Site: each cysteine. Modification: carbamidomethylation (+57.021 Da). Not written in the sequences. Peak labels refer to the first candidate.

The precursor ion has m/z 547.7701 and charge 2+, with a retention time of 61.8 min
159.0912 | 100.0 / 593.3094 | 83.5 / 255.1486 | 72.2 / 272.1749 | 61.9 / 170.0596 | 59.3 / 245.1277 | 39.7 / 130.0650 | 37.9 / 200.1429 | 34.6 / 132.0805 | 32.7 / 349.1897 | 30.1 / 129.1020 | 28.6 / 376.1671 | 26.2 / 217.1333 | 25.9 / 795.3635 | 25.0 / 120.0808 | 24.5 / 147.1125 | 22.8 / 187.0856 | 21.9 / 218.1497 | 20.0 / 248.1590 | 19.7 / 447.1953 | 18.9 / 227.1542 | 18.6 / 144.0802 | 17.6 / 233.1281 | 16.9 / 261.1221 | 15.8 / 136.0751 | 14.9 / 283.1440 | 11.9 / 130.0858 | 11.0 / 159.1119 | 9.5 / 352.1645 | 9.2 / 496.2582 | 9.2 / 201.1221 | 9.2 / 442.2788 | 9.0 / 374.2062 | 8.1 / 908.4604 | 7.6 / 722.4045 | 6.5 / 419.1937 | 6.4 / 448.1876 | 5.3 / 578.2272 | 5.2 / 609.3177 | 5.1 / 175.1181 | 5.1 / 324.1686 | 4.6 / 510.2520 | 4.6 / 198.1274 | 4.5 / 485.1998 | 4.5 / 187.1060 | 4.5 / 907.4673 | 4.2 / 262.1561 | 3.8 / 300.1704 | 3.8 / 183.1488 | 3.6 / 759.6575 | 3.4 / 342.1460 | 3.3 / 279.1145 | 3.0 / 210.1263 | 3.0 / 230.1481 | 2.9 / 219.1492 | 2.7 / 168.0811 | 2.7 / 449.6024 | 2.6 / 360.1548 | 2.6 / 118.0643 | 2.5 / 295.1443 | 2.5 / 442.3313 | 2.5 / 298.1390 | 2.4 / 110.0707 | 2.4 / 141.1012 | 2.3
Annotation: 147.1125 y1 +K | 218.1497 y2 +A | 349.1897 y3 +M | 496.2582 y4 +F | 593.3094 y5 +P | 795.3635 y7 +SD | 908.4604 y8 +L | 300.1704 b2 +WL | 129.1020 y1-H2O | 130.0858 y1-NH3 | 201.1221 y2-NH3 | 272.1749 a2 | 360.1548 internal-DPF | 376.1671 internal-PFM | 120.0808 Imm-F | 159.0912 Imm-W
Interpretation: WLSDPFMAK
Certainty: secure, 99%
Alternative assignments: n/a
Modifications: none; Molecular formula: C52H75N11O13S; Error: -0.9 ppm; Share of listed intensity explained: 44%; Bonds covered: 7 of 8; From protein: Maltose/maltodextrin transport system permease protein (HMPREF9195_02127, A0AA87NQ75); Residues: 305-313; Precursor neutral mass: 1093.526 Da; Order not shown by the fragments: S3-D4

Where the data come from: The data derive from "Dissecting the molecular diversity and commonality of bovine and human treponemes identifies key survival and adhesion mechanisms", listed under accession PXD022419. Experimental condition: material: cell pellet. Proteolytic enzyme: trypsin. Instrument | Q Exactive.